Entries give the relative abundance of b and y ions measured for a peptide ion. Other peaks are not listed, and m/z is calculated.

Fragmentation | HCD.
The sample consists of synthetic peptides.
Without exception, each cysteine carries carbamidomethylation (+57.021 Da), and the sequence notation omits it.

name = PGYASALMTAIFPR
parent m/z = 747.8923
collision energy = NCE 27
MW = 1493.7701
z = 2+
#Product m/z | Height (%) | Annotation
155.081 | 28 | b_2
175.119 | 6 | y_1
272.172 | 26 | y_2
318.145 | 55 | b_3
389.182 | 56 | b_4
419.240 | 36 | y_3
476.214 | 19 | b_5
532.324 | 13 | y_4
547.251 | 25 | b_6
603.361 | 23 | y_5
660.335 | 32 | b_7
704.409 | 57 | y_6
791.376 | 13 | b_8
835.449 | 96 | y_7
892.423 | 7 | b_9
948.534 | 85 | y_8
963.460 | 9 | b_10
1019.571 | 62 | y_9
1076.544 | 13 | b_11
1106.603 | 100 | y_10
1177.640 | 55 | y_11
1223.613 | 6 | b_12
1340.703 | 18 | y_12
1397.725 | 22 | y_13
//

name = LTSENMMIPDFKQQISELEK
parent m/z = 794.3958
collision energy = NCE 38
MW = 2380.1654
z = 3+
#Product m/z | Height (%) | Annotation
147.113 | 71 | y_1
215.139 | 88 | b_2
276.155 | 42 | y_2
389.239 | 53 | y_3
518.282 | 25 | y_4
551.809 | 14 | y_9(2+)
605.314 | 100 | y_5
625.343 | 26 | y_10(2+)
682.856 | 15 | y_11(2+)
718.398 | 56 | y_6
731.383 | 100 | y_12(2+)
787.925 | 8 | y_13(2+)
846.457 | 51 | y_7
974.515 | 63 | y_8
1102.610 | 26 | y_9
1249.679 | 27 | y_10
1364.706 | 18 | y_11
1461.758 | 92 | y_12
//

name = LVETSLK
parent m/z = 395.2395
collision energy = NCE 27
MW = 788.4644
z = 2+
#Product m/z | Height (%) | Annotation
147.113 | 7 | y_1
213.160 | 19 | b_2
260.197 | 6 | y_2
338.697 | 1 | y_6(2+)
347.229 | 8 | y_3
448.277 | 15 | y_4
577.319 | 100 | y_5
676.388 | 45 | y_6
//

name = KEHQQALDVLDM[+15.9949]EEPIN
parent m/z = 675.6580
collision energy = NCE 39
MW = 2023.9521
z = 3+
#Product m/z | Height (%) | Annotation
133.061 | 100 | y_1
246.145 | 11 | y_2
258.145 | 4 | b_2
262.135 | 2 | b_4(2+)
326.164 | 15 | b_5(2+)
343.198 | 31 | y_3
361.683 | 12 | b_6(2+)
395.204 | 9 | b_3
418.225 | 7 | b_7(2+)
475.738 | 49 | b_8(2+)
523.262 | 10 | b_4
525.272 | 25 | b_9(2+)
581.814 | 7 | b_10(2+)
639.328 | 24 | b_11(2+)
651.321 | 8 | b_5
712.846 | 5 | b_12(2+)
722.358 | 11 | b_6
777.367 | 2 | b_13(2+)
835.442 | 13 | b_7
950.469 | 24 | b_8
1049.537 | 15 | b_9
1162.621 | 7 | b_10
1277.648 | 5 | b_11
//

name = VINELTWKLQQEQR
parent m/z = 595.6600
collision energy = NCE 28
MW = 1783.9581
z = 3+
#Product m/z | Height (%) | Annotation
175.119 | 1 | y_1
213.160 | 12 | b_2
303.178 | 3 | y_2
327.203 | 4 | b_3
432.220 | 2 | y_3
456.245 | 3 | b_4
465.262 | 4 | y_7(2+)
558.301 | 8 | y_8(2+)
560.279 | 4 | y_4
608.825 | 21 | y_9(2+)
665.367 | 20 | y_10(2+)
688.337 | 5 | y_5
729.889 | 13 | y_11(2+)
786.910 | 100 | y_12(2+)
801.421 | 9 | y_6
843.452 | 13 | y_13(2+)
929.516 | 5 | y_7
1115.596 | 3 | y_8
1216.643 | 3 | y_9
//

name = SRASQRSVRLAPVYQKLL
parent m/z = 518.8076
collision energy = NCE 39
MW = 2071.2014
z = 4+
#Product m/z | Height (%) | Annotation
132.102 | 24 | y_1
187.144 | 1 | y_3(2+)
244.140 | 5 | b_2
245.186 | 25 | y_2
315.178 | 2 | b_3
343.528 | 17 | b_9(3+)
343.688 | 11 | b_6(2+)
373.281 | 5 | y_3
381.223 | 6 | b_10(3+)
387.204 | 3 | b_7(2+)
402.210 | 4 | b_4
404.902 | 22 | b_11(3+)
436.738 | 4 | b_8(2+)
437.253 | 42 | b_12(3+)
470.276 | 100 | b_13(3+)
514.789 | 6 | b_9(2+)
524.630 | 83 | b_14(3+)
567.317 | 78 | b_15(3+)
571.331 | 4 | b_10(2+)
606.850 | 5 | b_11(2+)
610.015 | 50 | b_16(3+)
647.710 | 2 | b_17(3+)
655.376 | 12 | b_12(2+)
704.910 | 47 | b_13(2+)
786.442 | 30 | b_14(2+)
850.471 | 17 | b_15(2+)
//

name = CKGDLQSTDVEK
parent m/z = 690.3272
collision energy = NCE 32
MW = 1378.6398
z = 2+
#Product m/z | Height (%) | Annotation
147.113 | 29 | y_1
276.155 | 30 | y_2
289.133 | 32 | b_2
346.154 | 9 | b_3
375.224 | 24 | y_3
461.181 | 21 | b_4
490.251 | 12 | y_4
503.219 | 9 | b_9(2+)
574.265 | 9 | b_5
591.298 | 9 | y_5
610.312 | 19 | y_11(2+)
678.330 | 39 | y_6
702.324 | 11 | b_6
789.356 | 15 | b_7
806.389 | 15 | y_7
890.404 | 4 | b_8
919.473 | 26 | y_8
1005.431 | 24 | b_9
1034.500 | 15 | y_9
1091.521 | 100 | y_10
1104.499 | 14 | b_10
1233.542 | 13 | b_11
//

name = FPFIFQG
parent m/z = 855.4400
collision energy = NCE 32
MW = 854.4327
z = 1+
#Product m/z | Height (%) | Annotation
204.098 | 9 | y_2
245.128 | 92 | b_2
351.166 | 8 | y_3
392.197 | 100 | b_3
505.281 | 50 | b_4
652.349 | 11 | b_5
708.372 | 8 | y_6
780.408 | 5 | b_6
//

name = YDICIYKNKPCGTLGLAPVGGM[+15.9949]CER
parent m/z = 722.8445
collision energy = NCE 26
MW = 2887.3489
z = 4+
#Product m/z | Height (%) | Annotation
175.119 | 3 | y_1
279.098 | 4 | b_2
306.117 | 1 | y_4(2+)
334.628 | 2 | y_5(2+)
363.139 | 4 | y_6(2+)
392.182 | 4 | b_3
412.673 | 1 | y_7(2+)
461.199 | 100 | y_8(2+)
464.192 | 3 | y_3
496.718 | 8 | y_9(2+)
552.212 | 10 | b_4
595.288 | 1 | b_15(3+)
611.228 | 2 | y_4
638.313 | 2 | y_12(2+)
656.662 | 1 | b_17(3+)
665.296 | 9 | b_5
668.249 | 9 | y_5
717.347 | 2 | y_14(2+)
725.271 | 58 | y_6
824.339 | 16 | y_7
828.360 | 4 | b_6
863.918 | 1 | b_14(2+)
892.429 | 16 | b_15(2+)
921.392 | 28 | y_8
948.971 | 22 | b_16(2+)
984.490 | 38 | b_17(2+)
1082.550 | 1 | b_19(2+)
//

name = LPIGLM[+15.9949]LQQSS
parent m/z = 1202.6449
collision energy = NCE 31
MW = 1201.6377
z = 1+
#Product m/z | Height (%) | Annotation
211.144 | 22 | b_2
321.140 | 12 | y_3
381.250 | 56 | b_4
449.199 | 9 | y_4
494.334 | 32 | b_5
562.283 | 8 | y_5
641.369 | 100 | b_6
754.453 | 44 | b_7
879.424 | 11 | y_8
882.512 | 40 | b_8
1010.570 | 33 | b_9
1089.561 | 31 | y_10
//